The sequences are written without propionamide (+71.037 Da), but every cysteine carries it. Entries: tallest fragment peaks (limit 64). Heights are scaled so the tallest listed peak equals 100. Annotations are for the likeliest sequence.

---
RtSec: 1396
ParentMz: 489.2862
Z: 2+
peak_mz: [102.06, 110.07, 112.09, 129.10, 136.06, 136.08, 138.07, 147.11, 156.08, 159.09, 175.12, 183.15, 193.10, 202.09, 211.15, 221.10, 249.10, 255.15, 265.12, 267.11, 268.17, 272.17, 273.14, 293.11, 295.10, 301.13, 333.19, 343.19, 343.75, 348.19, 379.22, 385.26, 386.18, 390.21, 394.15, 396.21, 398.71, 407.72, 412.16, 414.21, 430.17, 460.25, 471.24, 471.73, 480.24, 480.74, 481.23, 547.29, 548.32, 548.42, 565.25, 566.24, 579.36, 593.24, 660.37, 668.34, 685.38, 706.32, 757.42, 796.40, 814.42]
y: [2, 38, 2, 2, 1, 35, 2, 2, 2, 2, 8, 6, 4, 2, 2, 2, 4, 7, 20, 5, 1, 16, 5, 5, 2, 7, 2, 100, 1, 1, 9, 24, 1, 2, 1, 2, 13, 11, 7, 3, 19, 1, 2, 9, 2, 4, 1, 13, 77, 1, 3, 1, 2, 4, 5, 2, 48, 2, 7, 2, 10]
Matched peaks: 112.09 = imm R-NH3, 175.12 = y1, 255.15 = y2-NH3, 268.17 = b3, 272.17 = y2, 579.36 = y5
Proposed peptide: APVMPLPPR (90%)
Molecular formula: C45H76N12O10S | Calculated mass: 976.5528 Da | Precursor mass error: +5.1 ppm | Explained intensity: 6% | Cleavages seen: 4 of 8 | Measured neutral mass: 976.558 Da | Order not shown by the fragments: A1-V3, P5-P7

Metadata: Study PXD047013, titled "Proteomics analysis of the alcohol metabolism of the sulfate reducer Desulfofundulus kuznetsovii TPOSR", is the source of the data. This sample is of Desulfofundulus sp. TPOSR origin. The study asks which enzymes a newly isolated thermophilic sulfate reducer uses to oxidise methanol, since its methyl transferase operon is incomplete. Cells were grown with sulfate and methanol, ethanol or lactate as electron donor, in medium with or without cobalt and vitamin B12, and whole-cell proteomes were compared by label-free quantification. The sample: strain: TPOSR (DSM 110707); genome: GCF_011393055.1; material: cells; treatment: lactate (20 mM) as electron donor; time: mid-exponential phase. The proteins were cleaved with trypsin. The fragmentation method was HCD, and the measurements were made on Orbitrap Exploris 480.